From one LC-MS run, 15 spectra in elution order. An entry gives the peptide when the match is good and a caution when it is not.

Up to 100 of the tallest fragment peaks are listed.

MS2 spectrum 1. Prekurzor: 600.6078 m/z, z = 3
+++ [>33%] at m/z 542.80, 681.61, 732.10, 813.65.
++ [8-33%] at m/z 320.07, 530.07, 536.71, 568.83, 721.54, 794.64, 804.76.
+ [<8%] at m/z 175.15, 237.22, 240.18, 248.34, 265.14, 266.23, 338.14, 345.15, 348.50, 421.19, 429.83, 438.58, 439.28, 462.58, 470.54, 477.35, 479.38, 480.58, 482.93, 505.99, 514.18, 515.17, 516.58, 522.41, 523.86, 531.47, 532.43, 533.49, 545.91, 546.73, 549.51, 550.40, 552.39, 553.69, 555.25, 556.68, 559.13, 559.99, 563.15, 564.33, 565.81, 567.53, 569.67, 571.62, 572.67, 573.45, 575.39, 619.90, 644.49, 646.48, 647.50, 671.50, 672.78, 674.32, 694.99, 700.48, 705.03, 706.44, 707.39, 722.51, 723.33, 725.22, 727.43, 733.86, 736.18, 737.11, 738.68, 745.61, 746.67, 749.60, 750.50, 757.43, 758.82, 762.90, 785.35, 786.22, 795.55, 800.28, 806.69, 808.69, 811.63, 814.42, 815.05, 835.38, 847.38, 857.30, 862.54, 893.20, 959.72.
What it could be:
1. SSYTC(+57.02)E(+14.02)VTHEGSTVTK: fair
Measured neutral mass: 1798.802 Da
Matched peaks: y7 (721.54), y10 2+ (530.07), y12 2+ (681.61), y13 2+ (732.10), y14 2+ (813.65), y14 3+ (542.80), b2 (175.15), b3 (338.14), b4 (439.28), y14-H2O 3+ (536.71), b3-H2O (320.07), y14-H2O 2+ or y14-NH3 2+ (804.76), y7 13C (722.51)

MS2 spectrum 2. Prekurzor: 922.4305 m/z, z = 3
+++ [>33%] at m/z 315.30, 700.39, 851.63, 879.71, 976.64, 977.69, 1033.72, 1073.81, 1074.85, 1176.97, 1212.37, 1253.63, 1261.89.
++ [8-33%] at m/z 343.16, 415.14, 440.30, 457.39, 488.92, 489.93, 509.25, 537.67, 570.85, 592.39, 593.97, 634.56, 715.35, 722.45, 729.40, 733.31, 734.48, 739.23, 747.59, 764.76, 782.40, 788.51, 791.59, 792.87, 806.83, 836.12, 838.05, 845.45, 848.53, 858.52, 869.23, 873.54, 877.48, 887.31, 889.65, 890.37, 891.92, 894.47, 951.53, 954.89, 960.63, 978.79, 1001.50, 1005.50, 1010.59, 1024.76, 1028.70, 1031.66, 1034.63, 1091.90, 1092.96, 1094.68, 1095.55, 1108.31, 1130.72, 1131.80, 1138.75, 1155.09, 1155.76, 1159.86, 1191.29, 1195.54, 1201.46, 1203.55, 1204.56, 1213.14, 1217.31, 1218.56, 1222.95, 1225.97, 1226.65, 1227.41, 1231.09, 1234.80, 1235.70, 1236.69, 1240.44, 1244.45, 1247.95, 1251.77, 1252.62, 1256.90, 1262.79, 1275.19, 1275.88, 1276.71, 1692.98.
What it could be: unassigned
Measured neutral mass: 2764.270 Da

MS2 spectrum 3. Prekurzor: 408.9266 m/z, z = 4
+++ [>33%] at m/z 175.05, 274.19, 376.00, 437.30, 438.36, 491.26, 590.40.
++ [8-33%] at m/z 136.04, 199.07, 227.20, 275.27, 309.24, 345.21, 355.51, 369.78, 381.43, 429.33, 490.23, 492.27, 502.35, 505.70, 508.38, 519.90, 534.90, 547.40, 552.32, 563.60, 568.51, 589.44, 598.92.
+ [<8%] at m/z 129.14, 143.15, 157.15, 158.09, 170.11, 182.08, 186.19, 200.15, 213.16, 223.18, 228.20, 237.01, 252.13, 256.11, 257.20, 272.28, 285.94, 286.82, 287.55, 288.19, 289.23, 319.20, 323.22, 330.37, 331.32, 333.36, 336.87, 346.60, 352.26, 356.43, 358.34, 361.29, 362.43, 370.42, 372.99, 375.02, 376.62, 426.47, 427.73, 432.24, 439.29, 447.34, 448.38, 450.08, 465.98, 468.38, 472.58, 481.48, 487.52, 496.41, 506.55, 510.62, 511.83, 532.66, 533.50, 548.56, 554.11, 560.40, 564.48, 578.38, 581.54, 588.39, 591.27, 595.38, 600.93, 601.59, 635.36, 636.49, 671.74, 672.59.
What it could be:
1. KTYDSYLGDDYVR with a calcium ion in place of two protons (+37.947 Da); the site is not settled: good
Measured neutral mass: 1631.677 Da
Matched peaks: y1 (175.05), y2 (274.19), y3 (437.30), y4 (590.40), y8 2+ (519.90), y9 2+ (563.60), b4 (508.38), b5 (595.38), b10 2+ (598.92), y7-H2O 2+ (429.33), b4-H2O (490.23), b4-NH3 (491.26), imm Y (136.04), b4-NH3 13C (492.27), y4 13C (591.27)

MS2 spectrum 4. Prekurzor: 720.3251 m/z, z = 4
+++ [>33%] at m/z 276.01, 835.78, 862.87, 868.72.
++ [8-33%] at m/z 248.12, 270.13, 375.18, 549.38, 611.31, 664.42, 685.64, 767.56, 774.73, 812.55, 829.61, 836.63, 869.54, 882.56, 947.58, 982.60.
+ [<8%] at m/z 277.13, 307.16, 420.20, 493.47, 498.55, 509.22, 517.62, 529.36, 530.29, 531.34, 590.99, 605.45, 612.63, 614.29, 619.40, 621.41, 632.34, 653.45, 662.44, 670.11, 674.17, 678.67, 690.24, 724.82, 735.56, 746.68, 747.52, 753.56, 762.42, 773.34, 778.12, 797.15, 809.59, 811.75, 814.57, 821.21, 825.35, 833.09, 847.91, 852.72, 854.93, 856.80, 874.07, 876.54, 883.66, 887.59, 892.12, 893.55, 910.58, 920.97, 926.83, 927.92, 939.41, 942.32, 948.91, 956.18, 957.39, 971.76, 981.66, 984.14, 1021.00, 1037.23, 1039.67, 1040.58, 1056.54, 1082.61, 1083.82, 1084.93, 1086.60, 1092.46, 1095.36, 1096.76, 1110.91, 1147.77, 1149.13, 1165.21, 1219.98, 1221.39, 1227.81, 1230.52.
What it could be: unassigned
Measured neutral mass: 2877.271 Da

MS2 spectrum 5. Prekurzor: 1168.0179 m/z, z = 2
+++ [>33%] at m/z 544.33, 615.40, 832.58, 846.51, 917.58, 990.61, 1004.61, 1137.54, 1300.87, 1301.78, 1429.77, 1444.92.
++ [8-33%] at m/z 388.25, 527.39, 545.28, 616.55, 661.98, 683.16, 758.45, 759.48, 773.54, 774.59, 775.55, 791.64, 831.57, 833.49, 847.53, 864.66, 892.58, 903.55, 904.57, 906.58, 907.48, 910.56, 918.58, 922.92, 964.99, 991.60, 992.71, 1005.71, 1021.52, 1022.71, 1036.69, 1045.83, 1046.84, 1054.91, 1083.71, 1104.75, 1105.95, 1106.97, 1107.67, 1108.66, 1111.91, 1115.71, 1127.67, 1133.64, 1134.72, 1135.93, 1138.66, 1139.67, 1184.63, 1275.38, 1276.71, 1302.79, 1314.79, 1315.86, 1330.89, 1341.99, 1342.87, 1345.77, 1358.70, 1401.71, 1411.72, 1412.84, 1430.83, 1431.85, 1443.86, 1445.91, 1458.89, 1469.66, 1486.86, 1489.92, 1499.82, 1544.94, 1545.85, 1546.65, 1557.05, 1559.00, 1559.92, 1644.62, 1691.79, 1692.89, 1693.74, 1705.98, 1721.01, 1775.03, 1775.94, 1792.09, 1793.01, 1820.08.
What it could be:
1. INNC(+71.04)KFDEYFSAGC(+57.02)APGSQR: fair
Measured neutral mass: 2334.021 Da
Matched peaks: y5 (544.33), y6 (615.40), y8 (832.58), y9 (903.55), y10 (990.61), y11 (1137.54), y12 (1300.87), y13 (1429.77), y14 (1544.94), y15 (1691.79), y15 2+ (846.51), y16 (1820.08), y16 2+ (910.56), y19 2+ (1111.91), b6 (791.64), b7 (906.58), b10 (1345.77), b14 (1721.01), b15 (1792.09), y5-NH3 (527.39), y7-NH3 (758.45), y13-H2O (1411.72), b6-H2O (773.54), b12-NH3 (1486.86), y5 13C (545.28), y8 13C (833.49), y9 13C (904.57), b7 13C (907.48), y10 13C (991.60), y11 13C (1138.66), y12 13C (1301.78), y13-H2O 13C (1412.84), y13 13C (1430.83), y14 13C (1545.85), y15 13C (1692.89), b15 13C (1793.01)

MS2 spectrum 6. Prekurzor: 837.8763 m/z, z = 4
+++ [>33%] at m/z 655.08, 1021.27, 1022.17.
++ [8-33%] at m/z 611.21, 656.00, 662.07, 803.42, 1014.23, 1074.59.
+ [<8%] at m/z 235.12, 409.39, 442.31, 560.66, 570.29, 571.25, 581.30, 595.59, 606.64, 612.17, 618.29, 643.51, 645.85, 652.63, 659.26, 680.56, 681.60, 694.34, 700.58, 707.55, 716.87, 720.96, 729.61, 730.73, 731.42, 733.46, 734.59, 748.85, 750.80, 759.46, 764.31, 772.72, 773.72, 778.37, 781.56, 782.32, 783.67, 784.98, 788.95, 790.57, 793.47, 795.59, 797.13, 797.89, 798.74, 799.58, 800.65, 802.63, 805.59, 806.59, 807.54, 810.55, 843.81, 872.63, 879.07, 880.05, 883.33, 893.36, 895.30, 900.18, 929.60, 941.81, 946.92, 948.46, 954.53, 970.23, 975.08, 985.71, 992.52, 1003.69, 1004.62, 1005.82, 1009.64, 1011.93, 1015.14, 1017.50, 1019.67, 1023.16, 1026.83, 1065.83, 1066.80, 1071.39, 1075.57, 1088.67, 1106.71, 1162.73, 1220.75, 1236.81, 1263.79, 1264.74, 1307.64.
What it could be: not identified
Measured neutral mass: 3347.476 Da

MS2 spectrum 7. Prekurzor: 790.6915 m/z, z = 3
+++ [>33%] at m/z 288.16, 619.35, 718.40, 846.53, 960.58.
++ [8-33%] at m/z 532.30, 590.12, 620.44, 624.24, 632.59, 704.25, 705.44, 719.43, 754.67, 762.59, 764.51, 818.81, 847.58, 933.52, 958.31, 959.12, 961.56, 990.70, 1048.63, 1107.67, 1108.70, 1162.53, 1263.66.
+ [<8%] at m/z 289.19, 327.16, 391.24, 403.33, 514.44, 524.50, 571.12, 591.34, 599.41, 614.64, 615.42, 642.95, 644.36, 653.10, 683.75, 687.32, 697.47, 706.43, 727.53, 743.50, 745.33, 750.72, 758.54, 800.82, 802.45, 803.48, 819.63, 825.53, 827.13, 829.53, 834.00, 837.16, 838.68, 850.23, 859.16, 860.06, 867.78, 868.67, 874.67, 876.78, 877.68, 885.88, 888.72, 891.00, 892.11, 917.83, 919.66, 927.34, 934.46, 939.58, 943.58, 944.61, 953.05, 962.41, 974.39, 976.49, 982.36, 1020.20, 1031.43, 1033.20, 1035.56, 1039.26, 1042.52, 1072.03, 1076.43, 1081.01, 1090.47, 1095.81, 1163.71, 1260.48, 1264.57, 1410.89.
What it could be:
1. GDFAKANN(+0.98)NDNTFNQVSEDLR: tentative
2. GDFAKANNN(+0.98)DNTFNQVSEDLR: tentative
3. GDFAKAN(+0.98)NNDNTFNQVSEDLR: speculative
Measured neutral mass: 2369.053 Da
Matched peaks for the leading candidate: y2 (288.16), y3 (403.33), y4 (532.30), y5 (619.35), y6 (718.40), y7 (846.53), y8 (960.58), y9 (1107.67), y14 2+ (834.00), y15 2+ (891.00), y17 2+ (990.70), b4 (391.24), b6 (590.12), b7 (704.25), b9 (933.52), b10 (1048.63), b11 (1162.53), b12 (1263.66), b12 2+ (632.59), y5 13C (620.44), y7 13C (847.58), b9 13C (934.46), y8 13C (961.56), y9 13C (1108.70), b11 13C (1163.71), b12 13C (1264.57)

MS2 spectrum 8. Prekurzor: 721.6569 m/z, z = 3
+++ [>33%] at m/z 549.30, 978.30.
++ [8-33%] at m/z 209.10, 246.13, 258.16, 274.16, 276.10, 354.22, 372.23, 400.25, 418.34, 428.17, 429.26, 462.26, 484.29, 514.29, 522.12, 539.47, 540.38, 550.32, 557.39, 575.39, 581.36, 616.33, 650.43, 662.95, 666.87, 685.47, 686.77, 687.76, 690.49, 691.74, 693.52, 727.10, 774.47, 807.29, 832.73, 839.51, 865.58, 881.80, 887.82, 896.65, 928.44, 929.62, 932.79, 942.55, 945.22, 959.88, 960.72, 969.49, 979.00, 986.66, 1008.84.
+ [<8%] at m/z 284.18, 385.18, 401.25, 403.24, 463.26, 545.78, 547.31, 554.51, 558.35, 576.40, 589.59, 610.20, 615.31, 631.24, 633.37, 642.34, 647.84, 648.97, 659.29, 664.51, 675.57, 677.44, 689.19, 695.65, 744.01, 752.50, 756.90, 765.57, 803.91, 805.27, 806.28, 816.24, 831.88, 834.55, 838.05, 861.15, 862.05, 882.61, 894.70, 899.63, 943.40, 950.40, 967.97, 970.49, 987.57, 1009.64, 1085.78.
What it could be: unassigned
Measured neutral mass: 2161.949 Da

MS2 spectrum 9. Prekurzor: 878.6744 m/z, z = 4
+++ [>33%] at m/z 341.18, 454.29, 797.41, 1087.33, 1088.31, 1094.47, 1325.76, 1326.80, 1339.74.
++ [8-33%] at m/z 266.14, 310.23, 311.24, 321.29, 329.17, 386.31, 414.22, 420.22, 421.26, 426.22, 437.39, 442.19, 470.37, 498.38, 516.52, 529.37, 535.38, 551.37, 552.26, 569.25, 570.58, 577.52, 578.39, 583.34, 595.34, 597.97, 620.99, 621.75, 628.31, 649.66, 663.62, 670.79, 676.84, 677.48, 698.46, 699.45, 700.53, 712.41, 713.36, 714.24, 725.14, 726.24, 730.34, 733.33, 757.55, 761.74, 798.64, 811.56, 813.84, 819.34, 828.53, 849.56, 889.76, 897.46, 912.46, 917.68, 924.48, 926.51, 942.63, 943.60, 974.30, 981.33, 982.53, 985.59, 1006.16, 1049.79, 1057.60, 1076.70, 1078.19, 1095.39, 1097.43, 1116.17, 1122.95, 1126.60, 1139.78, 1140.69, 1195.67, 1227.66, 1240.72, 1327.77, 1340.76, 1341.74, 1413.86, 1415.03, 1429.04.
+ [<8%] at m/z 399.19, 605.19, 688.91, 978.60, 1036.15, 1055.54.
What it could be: no reliable match
Measured neutral mass: 3510.668 Da

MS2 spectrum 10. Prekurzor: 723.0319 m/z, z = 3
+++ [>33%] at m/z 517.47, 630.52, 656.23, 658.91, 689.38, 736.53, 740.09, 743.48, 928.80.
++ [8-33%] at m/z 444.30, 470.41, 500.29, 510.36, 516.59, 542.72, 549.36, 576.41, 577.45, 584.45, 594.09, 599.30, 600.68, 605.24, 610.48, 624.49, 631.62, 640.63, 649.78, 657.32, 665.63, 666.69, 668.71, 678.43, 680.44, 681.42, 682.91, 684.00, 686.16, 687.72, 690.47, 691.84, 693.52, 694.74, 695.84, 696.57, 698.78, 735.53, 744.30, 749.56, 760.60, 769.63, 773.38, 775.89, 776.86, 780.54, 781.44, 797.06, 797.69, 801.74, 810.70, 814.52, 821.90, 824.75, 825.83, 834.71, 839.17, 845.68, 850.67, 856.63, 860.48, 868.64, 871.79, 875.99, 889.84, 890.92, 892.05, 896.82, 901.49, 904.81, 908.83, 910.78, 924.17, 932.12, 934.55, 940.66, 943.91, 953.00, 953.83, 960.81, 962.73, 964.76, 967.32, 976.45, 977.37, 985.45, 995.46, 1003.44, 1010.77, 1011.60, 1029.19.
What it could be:
1. DVSC(+71.04)VNPPQVENAIIQNQK: fair
Measured neutral mass: 2166.074 Da
Matched peaks: y4 (517.47), y5 (630.52), y6 (743.48), y7 (814.52), y8 (928.80), y13 2+ (740.09), y14 2+ (797.06), b6 (689.38), b9 (1011.60), y5 13C (631.62), b6 13C (690.47), y6 13C (744.30)

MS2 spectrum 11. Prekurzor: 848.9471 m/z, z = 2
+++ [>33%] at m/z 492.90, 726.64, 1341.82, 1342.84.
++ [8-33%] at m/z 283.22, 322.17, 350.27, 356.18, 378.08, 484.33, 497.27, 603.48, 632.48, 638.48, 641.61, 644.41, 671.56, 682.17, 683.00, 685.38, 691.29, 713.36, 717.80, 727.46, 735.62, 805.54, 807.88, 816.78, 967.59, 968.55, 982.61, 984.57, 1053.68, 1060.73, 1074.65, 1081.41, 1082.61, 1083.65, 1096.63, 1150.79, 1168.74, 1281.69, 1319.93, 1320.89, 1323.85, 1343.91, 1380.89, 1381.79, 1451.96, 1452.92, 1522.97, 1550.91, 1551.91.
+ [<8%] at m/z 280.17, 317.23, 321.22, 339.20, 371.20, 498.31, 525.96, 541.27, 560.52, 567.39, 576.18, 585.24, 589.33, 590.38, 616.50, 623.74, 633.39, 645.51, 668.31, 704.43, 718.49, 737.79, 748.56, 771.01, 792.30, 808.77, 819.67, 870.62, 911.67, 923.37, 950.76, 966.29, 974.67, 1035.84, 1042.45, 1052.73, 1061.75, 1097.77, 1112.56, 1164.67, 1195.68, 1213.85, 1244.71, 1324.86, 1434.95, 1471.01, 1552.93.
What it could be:
1. NLQPGSEYAVSLVAVK with a sodium ion in place of a proton (+21.982 Da); the site is not settled: good
Measured neutral mass: 1695.880 Da
Matched peaks: y3 (317.23), y6 (616.50), y12 (1244.71), y13 (1341.82), y13 2+ (671.56), y14 2+ (735.62), b3 (356.18), b7 (748.56), b8 (911.67), b9 (982.61), b10 (1081.41), b11 (1168.74), b12 (1281.69), b13 (1380.89), b14 (1451.96), b15 (1550.91), y10-H2O (1082.61), y13-H2O (1323.85), y14-H2O 2+ (726.64), b3-NH3 (339.20), y10-H2O 13C (1083.65), y13 13C (1342.84), b13 13C (1381.79), b14 13C (1452.92), b15 13C (1551.91)

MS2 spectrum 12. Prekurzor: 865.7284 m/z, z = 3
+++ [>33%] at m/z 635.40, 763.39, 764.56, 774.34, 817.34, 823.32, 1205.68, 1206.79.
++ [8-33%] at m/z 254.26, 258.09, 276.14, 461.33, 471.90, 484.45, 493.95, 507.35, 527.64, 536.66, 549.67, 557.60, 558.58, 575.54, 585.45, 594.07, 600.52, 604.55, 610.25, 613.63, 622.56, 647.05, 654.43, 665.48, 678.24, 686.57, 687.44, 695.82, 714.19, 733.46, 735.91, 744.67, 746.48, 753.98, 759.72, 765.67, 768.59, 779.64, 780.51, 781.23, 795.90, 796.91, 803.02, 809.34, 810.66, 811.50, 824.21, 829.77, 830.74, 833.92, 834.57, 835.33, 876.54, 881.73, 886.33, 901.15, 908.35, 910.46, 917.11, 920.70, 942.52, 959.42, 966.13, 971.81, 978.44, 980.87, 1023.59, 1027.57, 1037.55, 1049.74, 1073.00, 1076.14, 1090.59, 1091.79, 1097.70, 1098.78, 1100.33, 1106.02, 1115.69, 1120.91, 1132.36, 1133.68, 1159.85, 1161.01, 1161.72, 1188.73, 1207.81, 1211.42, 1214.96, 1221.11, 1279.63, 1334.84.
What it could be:
1. RPC(+57.02)FSDLTLDETYVPKPFDEK plus a calcium ion in place of two protons (+37.947 Da), site not determined: good
Measured neutral mass: 2594.163 Da
Matched peaks: y2 (276.14), y5 (635.40), y11 2+ (695.82), b2 (254.26), b7 (876.54), b9 (1090.59), b10 (1205.68), b19 3+ (774.34), b20 3+ (817.34), y6 or b6 (763.39), b15 2+ or y15 2+ (917.11), y8 or b8-H2O (959.42), b10 13C (1206.79)

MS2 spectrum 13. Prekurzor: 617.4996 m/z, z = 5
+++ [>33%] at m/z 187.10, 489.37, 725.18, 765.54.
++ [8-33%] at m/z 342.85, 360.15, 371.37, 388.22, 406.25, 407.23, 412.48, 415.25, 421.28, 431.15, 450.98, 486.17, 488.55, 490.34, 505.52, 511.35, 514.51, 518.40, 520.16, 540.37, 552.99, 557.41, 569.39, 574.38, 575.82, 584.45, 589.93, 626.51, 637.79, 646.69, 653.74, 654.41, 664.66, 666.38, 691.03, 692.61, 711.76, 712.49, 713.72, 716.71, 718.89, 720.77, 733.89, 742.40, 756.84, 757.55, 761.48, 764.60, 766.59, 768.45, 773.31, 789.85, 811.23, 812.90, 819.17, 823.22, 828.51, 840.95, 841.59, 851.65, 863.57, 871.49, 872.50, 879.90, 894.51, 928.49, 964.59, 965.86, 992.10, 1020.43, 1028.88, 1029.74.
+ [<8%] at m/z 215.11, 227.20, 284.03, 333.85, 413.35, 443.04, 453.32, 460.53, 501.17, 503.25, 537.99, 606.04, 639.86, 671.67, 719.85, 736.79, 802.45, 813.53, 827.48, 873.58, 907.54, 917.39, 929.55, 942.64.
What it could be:
1. SVEDLRNNVESVSQTSSSTFEYITQLK + a sodium ion in place of a proton (+21.982 Da) (site open): good
Measured neutral mass: 3082.462 Da
Matched peaks: y3 (388.22), y4 (489.37), y6 (765.54), y12 2+ (713.72), y15 2+ (871.49), y17 2+ (964.59), b2 (187.10), b4 (431.15), b8 (928.49), b9 2+ (514.51), y5-H2O (584.45), y4 13C (490.34), y6 13C (766.59), b8 13C (929.55)

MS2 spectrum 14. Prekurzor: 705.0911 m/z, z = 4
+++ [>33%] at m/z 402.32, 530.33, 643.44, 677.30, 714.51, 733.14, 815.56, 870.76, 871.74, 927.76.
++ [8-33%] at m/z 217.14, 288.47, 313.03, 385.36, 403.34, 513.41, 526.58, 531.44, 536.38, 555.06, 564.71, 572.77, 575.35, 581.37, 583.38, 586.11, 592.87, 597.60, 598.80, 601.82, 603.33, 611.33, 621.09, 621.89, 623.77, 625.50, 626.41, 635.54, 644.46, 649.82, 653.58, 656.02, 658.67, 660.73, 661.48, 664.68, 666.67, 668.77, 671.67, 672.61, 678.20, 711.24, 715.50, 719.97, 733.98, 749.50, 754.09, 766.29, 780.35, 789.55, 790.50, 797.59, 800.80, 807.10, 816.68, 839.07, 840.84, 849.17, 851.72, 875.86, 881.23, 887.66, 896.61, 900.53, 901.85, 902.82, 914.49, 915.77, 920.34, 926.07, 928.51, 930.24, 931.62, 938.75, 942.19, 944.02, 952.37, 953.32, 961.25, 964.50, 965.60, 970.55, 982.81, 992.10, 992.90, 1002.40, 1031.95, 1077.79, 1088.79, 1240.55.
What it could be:
1. IPSKM(+15.99)DFELYLGYEYVTALQNLR, carrying a calcium ion in place of two protons (+37.947 Da) at an undetermined site: good
Measured neutral mass: 2816.335 Da
Matched peaks: y3 (402.32), y4 (530.33), y5 (643.44), y6 (714.51), y7 (815.56), y12 2+ (733.14), y13 2+ (789.55), y15 2+ (927.76), y16 2+ (992.10), b8 (964.50), b10 2+ (621.09), b11 2+ (677.30), b15 2+ (952.37), y8-H2O (896.61), b14 2+ or y14 2+ (870.76), y3 13C (403.34), y4 13C (531.44), y5 13C (644.46), y6 13C (715.50), y7 13C (816.68)

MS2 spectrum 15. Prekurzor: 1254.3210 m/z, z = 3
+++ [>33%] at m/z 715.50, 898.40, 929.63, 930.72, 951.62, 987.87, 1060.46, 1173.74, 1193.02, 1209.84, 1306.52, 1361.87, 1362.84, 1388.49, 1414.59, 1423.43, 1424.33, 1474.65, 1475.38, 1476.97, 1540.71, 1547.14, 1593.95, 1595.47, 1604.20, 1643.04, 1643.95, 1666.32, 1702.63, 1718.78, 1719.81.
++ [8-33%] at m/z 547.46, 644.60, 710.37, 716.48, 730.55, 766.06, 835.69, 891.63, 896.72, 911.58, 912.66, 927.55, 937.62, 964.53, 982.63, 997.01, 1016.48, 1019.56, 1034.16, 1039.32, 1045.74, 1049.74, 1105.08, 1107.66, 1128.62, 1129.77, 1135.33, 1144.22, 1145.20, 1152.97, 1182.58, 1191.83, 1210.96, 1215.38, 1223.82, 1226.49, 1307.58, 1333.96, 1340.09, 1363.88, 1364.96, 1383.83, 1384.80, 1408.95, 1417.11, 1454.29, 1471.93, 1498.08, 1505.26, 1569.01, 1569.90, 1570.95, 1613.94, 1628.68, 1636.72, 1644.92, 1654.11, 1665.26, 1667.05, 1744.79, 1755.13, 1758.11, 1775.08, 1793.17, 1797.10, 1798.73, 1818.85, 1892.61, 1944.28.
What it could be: no reliable match
Measured neutral mass: 3759.941 Da

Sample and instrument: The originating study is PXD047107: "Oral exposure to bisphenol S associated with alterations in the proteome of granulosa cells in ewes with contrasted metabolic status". The sample analysed here came from Ovis aries. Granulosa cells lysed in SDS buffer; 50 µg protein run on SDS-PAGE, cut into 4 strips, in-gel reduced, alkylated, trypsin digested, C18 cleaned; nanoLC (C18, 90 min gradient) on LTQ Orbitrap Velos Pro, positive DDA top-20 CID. The sample: strain: Ile-de-France; material: granulosa cells from preovulatory follicles; fraction: gel band 1. The proteins were cleaved with trypsin. MS instrument: LTQ Orbitrap Velos. Fragment masses are of low resolution, good to about 0.5 m/z.